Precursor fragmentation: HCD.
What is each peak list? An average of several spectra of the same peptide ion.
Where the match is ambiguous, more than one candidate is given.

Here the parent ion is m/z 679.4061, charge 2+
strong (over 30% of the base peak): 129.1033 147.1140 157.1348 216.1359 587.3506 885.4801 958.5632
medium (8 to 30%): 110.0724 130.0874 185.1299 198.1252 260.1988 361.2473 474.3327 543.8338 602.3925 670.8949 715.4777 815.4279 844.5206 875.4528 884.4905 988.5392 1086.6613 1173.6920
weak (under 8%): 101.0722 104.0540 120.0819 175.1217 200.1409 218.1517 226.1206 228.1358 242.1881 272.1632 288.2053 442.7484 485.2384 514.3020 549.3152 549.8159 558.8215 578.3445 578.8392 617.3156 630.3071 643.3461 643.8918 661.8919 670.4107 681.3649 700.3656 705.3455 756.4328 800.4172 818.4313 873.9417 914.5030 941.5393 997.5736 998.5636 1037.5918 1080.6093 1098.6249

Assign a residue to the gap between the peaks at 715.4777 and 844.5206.
The interval measures 129.0429 and matches glutamate (E), residue mass 129.0426.

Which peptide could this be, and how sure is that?
  ALSKNELQITLK (near certain)

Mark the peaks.
m/z 147.1140: y1
m/z 260.1988: y2
m/z 361.2473: y3
m/z 474.3327: y4
m/z 602.3925: y5
m/z 715.4777: y6
m/z 844.5206: y7
m/z 958.5632: y8
m/z 1086.6613: y9
m/z 543.8338: y9^2
m/z 1173.6920: y10
m/z 587.3506: y10^2
m/z 643.8918: y11^2
m/z 185.1299: b2
m/z 272.1632: b3
m/z 514.3020: b5
m/z 643.3461: b6
m/z 756.4328: b7
m/z 884.4905: b8
m/z 442.7484: b8^2
m/z 997.5736: b9
m/z 1098.6249: b10
m/z 549.8159: b10^2
m/z 129.1033: y1-18
m/z 130.0874: y1-17
m/z 242.1881: y2-18
m/z 941.5393: y8-17
m/z 578.3445: y10-18^2
m/z 578.8392: y10-17^2
m/z 1080.6093: b10-18
m/z 157.1348: a2
m/z 670.4107: p-18^2
m/z 670.8949: p-17^2
m/z 198.1252: int SK-18
m/z 216.1359: int SK
m/z 485.2384: int NELQ
m/z 101.0722: imm Q

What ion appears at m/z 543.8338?
m/z 543.8338 is identified as y9^2, representing the last 9 residues (KNELQITLK), charge 2+.